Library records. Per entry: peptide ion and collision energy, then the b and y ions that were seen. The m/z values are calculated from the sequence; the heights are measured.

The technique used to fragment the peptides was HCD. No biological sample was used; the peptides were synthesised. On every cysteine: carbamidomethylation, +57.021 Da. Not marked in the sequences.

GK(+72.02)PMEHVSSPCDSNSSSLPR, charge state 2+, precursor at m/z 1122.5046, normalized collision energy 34
175.119	999	y(1)
258.145	91	b(2)
272.172	400	y(2)
355.198	97	b(3)
879.889	308	y(16)^2+
938.440	212	b(8)
1025.472	143	b(9)

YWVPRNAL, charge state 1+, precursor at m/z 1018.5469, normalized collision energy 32
317.182	61	y(3)
350.150	661	b(2)
449.218	92	b(3)
473.283	31	y(4)
570.336	999	y(5)
669.404	154	y(6)
702.372	369	b(5)
816.415	184	b(6)
855.484	46	y(7)
887.452	154	b(7)

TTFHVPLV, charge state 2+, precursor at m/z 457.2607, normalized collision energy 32
118.086	529	y(1)
203.103	120	b(2)
231.170	80	y(2)
293.653	50	b(5)^2+
328.223	140	y(3)
342.179	100	b(6)^2+
487.230	529	b(4)
586.298	999	b(5)
683.351	190	b(6)
711.419	50	y(6)
796.435	160	b(7)

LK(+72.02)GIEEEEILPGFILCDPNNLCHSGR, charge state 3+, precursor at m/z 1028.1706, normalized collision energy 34
175.119	883	y(1)
232.140	152	y(2)
314.207	730	b(2)
319.172	190	y(3)
371.229	999	b(3)
456.231	131	y(4)
484.313	187	b(4)
613.356	117	b(5)
843.389	123	y(7)
957.432	142	y(8)
1000.483	323	b(8)
1054.485	279	y(9)
1113.567	196	b(9)
1382.670	478	b(23)^2+

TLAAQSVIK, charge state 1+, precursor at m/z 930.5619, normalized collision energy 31
147.113	250	y(1)
215.139	320	b(2)
260.197	230	y(2)
286.176	629	b(3)
357.213	579	b(4)
359.265	240	y(3)
446.297	999	y(4)
485.272	509	b(5)
572.304	559	b(6)
574.356	400	y(5)
645.393	250	y(6)
671.372	340	b(7)
716.430	280	y(7)

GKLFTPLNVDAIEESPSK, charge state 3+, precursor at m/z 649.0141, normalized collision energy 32
147.113	100	y(1)
186.124	260	b(2)
234.145	100	y(2)
299.208	60	b(3)
322.692	70	b(6)^2+
331.198	669	y(3)
379.234	20	b(7)^2+
395.203	80	y(7)^2+
418.230	490	y(4)
436.255	60	b(8)^2+
446.276	160	b(4)
543.303	30	b(10)^2+
547.272	210	y(5)
547.324	200	b(5)
578.822	40	b(11)^2+
644.377	60	b(6)
676.315	999	y(6)
699.859	30	y(13)^2+
750.383	20	y(14)^2+
757.461	160	b(7)
789.399	490	y(7)
860.436	410	y(8)
871.504	300	b(8)
970.572	50	b(9)
975.463	639	y(9)
1074.531	130	y(10)
1085.599	100	b(10)
1156.636	190	b(11)
1188.574	100	y(11)
1301.658	30	y(12)

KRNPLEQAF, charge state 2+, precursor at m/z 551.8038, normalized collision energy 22
166.086	80	y(1)
237.123	110	y(2)
285.203	30	b(2)
365.182	80	y(3)
399.246	30	b(3)
433.746	230	b(7)^2+
469.264	999	b(8)^2+
494.225	40	y(4)
609.383	90	b(5)
704.361	50	y(6)
738.426	180	b(6)
818.404	30	y(7)
866.484	90	b(7)
937.521	50	b(8)
974.505	30	y(8)

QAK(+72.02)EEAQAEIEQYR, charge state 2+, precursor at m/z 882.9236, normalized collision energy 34
175.119	417	y(1)
200.103	217	b(2)
338.182	181	y(2)
400.219	388	b(3)
466.241	293	y(3)
595.283	366	y(4)
658.304	80	b(5)
708.367	390	y(5)
729.341	46	b(6)
837.410	445	y(6)
908.447	938	y(7)
1036.506	761	y(8)
1107.543	999	y(9)
1236.585	895	y(10)
1365.628	939	y(11)
1565.744	390	y(12)
1636.781	55	y(13)

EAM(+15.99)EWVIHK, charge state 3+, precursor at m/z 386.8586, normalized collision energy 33
142.589	40	y(2)^2+
147.113	350	y(1)
199.132	50	y(3)^2+
201.087	20	b(2)
248.666	50	y(4)^2+
284.172	999	y(2)
341.705	30	y(5)^2+
348.122	70	b(3)
397.256	470	y(3)
479.744	20	y(7)^2+
496.324	290	y(4)
682.404	100	y(5)
811.446	50	y(6)

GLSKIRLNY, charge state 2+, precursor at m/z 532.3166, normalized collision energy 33
171.113	250	b(2)
182.081	120	y(1)
258.145	70	b(3)
296.124	40	y(2)
328.216	40	b(6)^2+
384.758	20	b(7)^2+
386.240	20	b(4)
403.748	150	y(6)^2+
441.780	150	b(8)^2+
447.264	579	y(7)^2+
499.324	60	b(5)
503.806	80	y(8)^2+
565.309	280	y(4)
655.425	70	b(6)
678.393	799	y(5)
768.509	30	b(7)
806.488	310	y(6)
882.552	60	b(8)
893.520	999	y(7)